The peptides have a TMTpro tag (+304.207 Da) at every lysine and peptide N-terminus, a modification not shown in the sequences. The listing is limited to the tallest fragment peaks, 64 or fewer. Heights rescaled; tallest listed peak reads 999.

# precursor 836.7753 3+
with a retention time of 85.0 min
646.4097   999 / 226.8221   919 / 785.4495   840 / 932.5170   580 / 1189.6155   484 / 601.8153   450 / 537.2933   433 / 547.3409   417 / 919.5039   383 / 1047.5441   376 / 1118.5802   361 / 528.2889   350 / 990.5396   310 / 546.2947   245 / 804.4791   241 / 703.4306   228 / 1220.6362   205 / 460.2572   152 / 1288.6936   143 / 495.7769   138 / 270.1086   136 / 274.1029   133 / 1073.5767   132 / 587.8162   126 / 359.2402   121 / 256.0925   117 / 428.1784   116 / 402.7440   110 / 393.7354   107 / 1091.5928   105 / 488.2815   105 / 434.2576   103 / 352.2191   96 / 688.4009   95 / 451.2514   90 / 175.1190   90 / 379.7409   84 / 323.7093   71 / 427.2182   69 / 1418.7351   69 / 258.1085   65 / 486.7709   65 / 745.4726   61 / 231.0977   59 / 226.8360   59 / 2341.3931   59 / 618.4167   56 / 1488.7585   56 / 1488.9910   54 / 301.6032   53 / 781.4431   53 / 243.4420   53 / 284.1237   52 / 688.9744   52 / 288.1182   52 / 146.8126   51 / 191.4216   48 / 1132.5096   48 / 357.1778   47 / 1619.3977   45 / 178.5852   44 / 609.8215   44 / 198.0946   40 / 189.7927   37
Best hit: ELVGTDATEVAADFPTVEALR (prob. 0.99)
Mods: only the fixed ones; Precursor mass error: -1.6 ppm; Explained intensity: 61%; Bonds covered: 18 of 20; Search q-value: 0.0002; Precursor neutral mass: 2507.304 Da
Fragment assignments:
646.4097   999 "b3" / 226.8221   919 "unknown" / 785.4495   840 "y7" / 932.5170   580 "y8" / 1189.6155   484 "y11" / 601.8153   450 "unknown" / 537.2933   433 "unknown" / 547.3409   417 "b2" / 919.5039   383 "b6" / 1047.5441   376 "y9" / 1118.5802   361 "y10" / 528.2889   350 "unknown" / 990.5396   310 "b7" / 546.2947   245 "unknown" / 804.4791   241 "b5" / 703.4306   228 "b4" / 1220.6362   205 "b9" / 460.2572   152 "unknown" / 1288.6936   143 "y12" / 495.7769   138 "unknown" / 270.1086   136 "int(TDA-H2O)" / 274.1029   133 "int(GTD)" / 1073.5767   132 "b8-H2O" / 587.8162   126 "unknown" / 359.2402   121 "y3" / 256.0925   117 "int(GTD-H2O)" / 428.1784   116 "unknown" / 402.7440   110 "unknown" / 393.7354   107 "unknown" / 1091.5928   105 "b8" / 488.2815   105 "y4" / 434.2576   103 "b1" / 352.2191   96 "unknown" / 688.4009   95 "y6" / 451.2514   90 "unknown" / 175.1190   90 "y1" / 379.7409   84 "unknown" / 323.7093   71 "unknown" / 427.2182   69 "int(PTVE)" / 1418.7351   69 "unknown" / 258.1085   65 "int(AAD)" / 486.7709   65 "unknown" / 745.4726   61 "unknown" / 231.0977   59 "int(TE)" / 226.8360   59 "unknown" / 2341.3931   59 "unknown" / 618.4167   56 "a3" / 1488.7585   56 "unknown" / 1488.9910   54 "unknown" / 301.6032   53 "unknown" / 781.4431   53 "unknown" / 243.4420   53 "unknown" / 284.1237   52 "unknown" / 688.9744   52 "unknown" / 288.1182   52 "int(TDA)" / 146.8126   51 "unknown" / 191.4216   48 "unknown" / 1132.5096   48 "unknown" / 357.1778   47 "int(VAAD)" / 1619.3977   45 "unknown" / 178.5852   44 "unknown" / 609.8215   44 "unknown" / 198.0946   40 "unknown" / 189.7927   37 "unknown"

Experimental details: Enzymatic digestion was performed using trypsin. Acquired on Orbitrap Fusion Lumos.